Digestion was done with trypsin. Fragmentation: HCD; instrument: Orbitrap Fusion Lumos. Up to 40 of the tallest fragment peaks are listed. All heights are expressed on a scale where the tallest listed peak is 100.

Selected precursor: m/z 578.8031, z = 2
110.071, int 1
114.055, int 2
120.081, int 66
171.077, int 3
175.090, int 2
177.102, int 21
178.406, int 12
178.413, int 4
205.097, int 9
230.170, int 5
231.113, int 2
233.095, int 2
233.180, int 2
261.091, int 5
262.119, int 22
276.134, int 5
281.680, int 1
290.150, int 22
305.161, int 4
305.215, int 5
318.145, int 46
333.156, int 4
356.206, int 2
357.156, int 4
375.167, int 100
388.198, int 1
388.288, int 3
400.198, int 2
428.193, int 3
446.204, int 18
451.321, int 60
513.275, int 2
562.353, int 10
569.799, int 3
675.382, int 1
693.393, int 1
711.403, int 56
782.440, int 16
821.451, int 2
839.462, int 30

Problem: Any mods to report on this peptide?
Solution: Yes, specifically acetylation on the N-terminus and a TMTpro tag on K8.

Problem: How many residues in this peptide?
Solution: A total of 8 residues.

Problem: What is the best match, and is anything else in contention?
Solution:
#1 [Acetyl]-AGFGAMEK[TMTpro] [0.99]

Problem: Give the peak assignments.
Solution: 375.167 = b4 | 120.081 = imm(F) | 451.321 = y1 | 711.403 = y3 | 318.145 = b3 | 839.462 = y5 | 290.150 = a3 | 262.119 = GFG internal | 177.102 = GF-CO internal | 446.204 = b5 | 782.440 = y4 | 562.353 = y2-H2O | 205.097 = GF internal | 276.134 = FGA internal | 305.215 = whole tag | 261.091 = ME internal | 333.156 = GFGA internal | 357.156 = b4-H2O | 171.077 = b2 | 569.799 = prec-H2O^2 | 428.193 = b5-H2O | 233.095 = ME-CO internal | 821.451 = y5-H2O | 114.055 = b1 | 513.275 = y7-H2O^2 | 693.393 = y3-H2O

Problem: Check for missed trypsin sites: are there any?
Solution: It has none.

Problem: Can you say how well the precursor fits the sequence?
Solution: m/z (calc) = 578.8032; error = -0.2 ppm.